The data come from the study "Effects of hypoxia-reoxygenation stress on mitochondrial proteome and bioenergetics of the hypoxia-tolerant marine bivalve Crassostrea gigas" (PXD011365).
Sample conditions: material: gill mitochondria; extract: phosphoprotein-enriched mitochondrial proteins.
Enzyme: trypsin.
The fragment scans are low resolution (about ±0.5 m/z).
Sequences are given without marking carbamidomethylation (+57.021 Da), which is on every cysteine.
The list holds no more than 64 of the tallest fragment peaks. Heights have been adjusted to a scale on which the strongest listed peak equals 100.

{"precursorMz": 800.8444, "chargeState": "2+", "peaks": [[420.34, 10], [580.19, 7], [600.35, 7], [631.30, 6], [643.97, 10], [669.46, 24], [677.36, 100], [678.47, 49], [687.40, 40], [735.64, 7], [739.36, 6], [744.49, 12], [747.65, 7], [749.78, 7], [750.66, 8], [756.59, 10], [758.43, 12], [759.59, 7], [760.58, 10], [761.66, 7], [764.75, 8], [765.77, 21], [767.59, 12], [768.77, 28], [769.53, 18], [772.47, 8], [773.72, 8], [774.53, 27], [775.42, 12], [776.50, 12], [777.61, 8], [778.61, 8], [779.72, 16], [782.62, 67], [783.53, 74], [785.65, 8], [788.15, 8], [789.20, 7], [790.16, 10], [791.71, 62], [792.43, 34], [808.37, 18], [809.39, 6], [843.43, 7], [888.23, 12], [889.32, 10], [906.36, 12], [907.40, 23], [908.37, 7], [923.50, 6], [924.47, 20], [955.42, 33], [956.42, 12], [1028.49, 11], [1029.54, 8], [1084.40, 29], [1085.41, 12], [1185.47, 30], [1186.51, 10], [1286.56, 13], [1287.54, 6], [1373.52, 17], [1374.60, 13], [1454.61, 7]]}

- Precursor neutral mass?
  1599.674 Da, which is the difference m/z − 1.00728 multiplied by 2.

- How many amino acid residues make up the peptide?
  13 residues in total.

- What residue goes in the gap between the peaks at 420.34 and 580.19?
  The difference is 159.85, which corresponds to cysteine (C) with carbamidomethylation, residue mass 160.03.

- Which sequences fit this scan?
  LNSTTEM(ox)MPCSWK [0.95]

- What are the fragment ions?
  y3+	420.34
y4+	580.19
y10++	643.97
y5+	677.36
y5+ isotope	678.47
y11++	687.40
y12++	744.49
p-H2O++	791.71
y6+	808.37
y6+ isotope	809.39
b8-H2O+	906.36
b8-NH3+	907.40
b8-NH3+ isotope	908.37
b8+	924.47
y7+	955.42
y7+ isotope	956.42
y8+	1084.40
y8+ isotope	1085.41
y9+	1185.47
y9+ isotope	1186.51
y10+	1286.56
y10+ isotope	1287.54
y11+	1373.52
y11+ isotope	1374.60
b12+	1454.61

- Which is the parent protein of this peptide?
  glycine dehydrogenase (aminomethyl-transferring) (CGI_10021361, K1RG52), residues 579 to 591; the same sequence is also encoded elsewhere (other genes: 1).

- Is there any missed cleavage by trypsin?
  Missed cleavages: none.

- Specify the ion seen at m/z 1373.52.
  m/z 1373.52, ion y11+, the last 11 residues (STTEMMPCSWK), charge 1+.

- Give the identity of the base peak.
  What appears at m/z 677.36 is y5+, namely the last 5 residues (PCSWK), charge 1+.